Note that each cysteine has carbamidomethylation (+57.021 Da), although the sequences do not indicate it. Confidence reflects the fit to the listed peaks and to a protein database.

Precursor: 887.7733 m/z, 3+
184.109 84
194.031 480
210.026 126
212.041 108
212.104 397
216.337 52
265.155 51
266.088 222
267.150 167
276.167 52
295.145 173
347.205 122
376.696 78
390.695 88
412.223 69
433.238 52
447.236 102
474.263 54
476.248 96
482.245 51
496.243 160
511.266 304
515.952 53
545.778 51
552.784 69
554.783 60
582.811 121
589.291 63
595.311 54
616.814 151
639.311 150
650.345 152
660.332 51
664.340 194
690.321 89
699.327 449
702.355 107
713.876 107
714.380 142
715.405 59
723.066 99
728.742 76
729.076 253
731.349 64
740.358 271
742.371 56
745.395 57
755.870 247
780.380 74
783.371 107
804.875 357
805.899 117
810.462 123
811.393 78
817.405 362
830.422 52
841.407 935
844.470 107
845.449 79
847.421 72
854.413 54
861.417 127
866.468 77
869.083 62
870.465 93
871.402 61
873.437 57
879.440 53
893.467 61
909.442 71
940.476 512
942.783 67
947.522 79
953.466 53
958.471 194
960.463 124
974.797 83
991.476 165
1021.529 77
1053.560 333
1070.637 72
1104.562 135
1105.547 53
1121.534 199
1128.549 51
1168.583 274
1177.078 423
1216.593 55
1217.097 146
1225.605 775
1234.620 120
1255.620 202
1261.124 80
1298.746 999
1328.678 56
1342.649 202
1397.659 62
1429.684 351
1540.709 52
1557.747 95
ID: [Carbamyl]-PAPPYREHLQSSSDLVTTYEATR
Confidence: 0.80
Also possible: other (confidence 0.20)
Observed mass: 2660.298 Da
Interpreted peaks: 276.167 (y2 +TR); 347.205 (y3 +A); 476.248 (y4 +E); 639.311 (y5 +Y); 740.358 (y6 +T); 841.407 (y7 +T); 940.476 (y8 +V); 1053.560 (y9 +L); 1168.583 (y10 +D); 1255.620 (y11 +S); 1342.649 (y12 +S); 1429.684 (y13 +S); 1557.747 (y14 +Q); 1128.549 (y19²⁺); 1177.078 (y20²⁺ +P); 1225.605 (y21²⁺ +P); 817.405 (y21³⁺); 1261.124 (y22²⁺ +A); 212.104 (b2 +[Carbamyl]-PA); 854.413 (b7); 991.476 (b8 +H); 496.243 (b8²⁺); 1104.562 (b9 +L); 552.784 (b9²⁺); 616.814 (b10²⁺ +Q); 660.332 (b11²⁺ +S); 804.875 (b14²⁺ +SSD); 861.417 (b15²⁺ +L); 1540.709 (y14-NH3); 960.463 (y17-NH3²⁺); 1216.593 (y21-H2O²⁺); 1217.097 (y21-NH3²⁺); 184.109 (a2); 780.380 (int PPYREH)

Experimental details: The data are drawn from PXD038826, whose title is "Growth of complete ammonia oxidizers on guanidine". Species: Candidatus Nitrospira inopinata. The sample was digested using trypsin. Instrument = Q Exactive HF; fragmentation = HCD.